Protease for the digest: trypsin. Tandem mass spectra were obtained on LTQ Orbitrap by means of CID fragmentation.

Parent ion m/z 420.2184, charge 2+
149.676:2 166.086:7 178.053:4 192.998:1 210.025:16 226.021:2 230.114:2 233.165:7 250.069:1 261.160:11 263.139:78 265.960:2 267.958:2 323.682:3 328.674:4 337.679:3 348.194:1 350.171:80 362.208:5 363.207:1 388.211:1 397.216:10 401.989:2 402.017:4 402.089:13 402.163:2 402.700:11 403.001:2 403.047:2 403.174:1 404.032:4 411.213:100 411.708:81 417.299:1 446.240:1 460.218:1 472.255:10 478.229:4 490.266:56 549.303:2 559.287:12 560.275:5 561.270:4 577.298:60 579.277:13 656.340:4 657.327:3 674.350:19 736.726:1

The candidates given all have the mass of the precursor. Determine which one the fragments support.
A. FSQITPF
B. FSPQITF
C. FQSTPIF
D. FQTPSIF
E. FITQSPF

FITQSPF, listed as E. The number of matched b and y ions is 4 for A, 3 for B, 3 for C, 3 for D and 10 for E.

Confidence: very strong, 98%
Fragment matches: y1 166.086, y2 263.139, y3 350.171, y4 478.229, y5 579.277, b2 261.160, b3 362.208, b4 490.266, b5 577.298, b6 674.350, y4-H2O 460.218, y5-H2O 561.270, b4-H2O 472.255, b5-H2O 559.287, b5-NH3 560.275, b6-H2O 656.340, b6-NH3 657.327, a2 233.165, a5 549.303, precursor-H2O^2 411.213, precursor-NH3^2 411.708, internal TQ 230.114